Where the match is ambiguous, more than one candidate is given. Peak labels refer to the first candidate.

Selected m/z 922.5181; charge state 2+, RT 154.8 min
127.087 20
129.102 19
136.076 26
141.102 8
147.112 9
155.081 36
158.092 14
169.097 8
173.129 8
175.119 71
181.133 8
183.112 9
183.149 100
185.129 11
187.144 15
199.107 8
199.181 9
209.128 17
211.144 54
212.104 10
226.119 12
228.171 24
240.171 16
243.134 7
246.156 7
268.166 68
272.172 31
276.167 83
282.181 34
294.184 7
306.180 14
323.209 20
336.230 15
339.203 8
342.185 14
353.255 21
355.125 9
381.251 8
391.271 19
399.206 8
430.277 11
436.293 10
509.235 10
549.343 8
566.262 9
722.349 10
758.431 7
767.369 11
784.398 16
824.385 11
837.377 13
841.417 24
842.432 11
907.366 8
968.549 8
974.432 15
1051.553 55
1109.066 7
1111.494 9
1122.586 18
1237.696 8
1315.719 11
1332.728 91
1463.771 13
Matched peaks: 175.119 [y(1) +R], 276.167 [y(2) +T], 784.398 [y(7)], 841.417 [y(8) +G], 1051.553 [y(10) +PI], 1122.586 [y(11) +A], 1332.728 [y(13) +PL], 1463.771 [y(14) +M], 268.166 [b(3) +LGP], 381.251 [b(4) +L], 158.092 [y(1)-17], 767.369 [y(7)-17], 824.385 [y(8)-17], 240.171 [a(3)], 353.255 [a(4)], 282.181 [PLA internal], 339.203 [APIG internal], 342.185 [PLM internal], 399.206 [GPLM internal], 509.235 [PPQAD internal], 549.343 [PLAPIG internal]
Candidate sequences: {"LGPLMPLAPIGPPQADTR": "99%"}
Precursor error: +10.3 ppm; Explained intensity: 47%; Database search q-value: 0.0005; Species: Chlamydomonas reinhardtii; Observed mass: 1843.022 Da; Stretches of unproven order: L1-P3, P6-L7, P9-I10, P12-D16

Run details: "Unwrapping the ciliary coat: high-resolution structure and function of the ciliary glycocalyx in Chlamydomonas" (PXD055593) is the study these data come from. The sample is from Chlamydomonas reinhardtii. Sample conditions: strain: M32; genotype: wild type; material: isolated cilia. Proteins were cut into peptides with trypsin. Spectra were acquired by HCD fragmentation; the instrument was Q Exactive HF.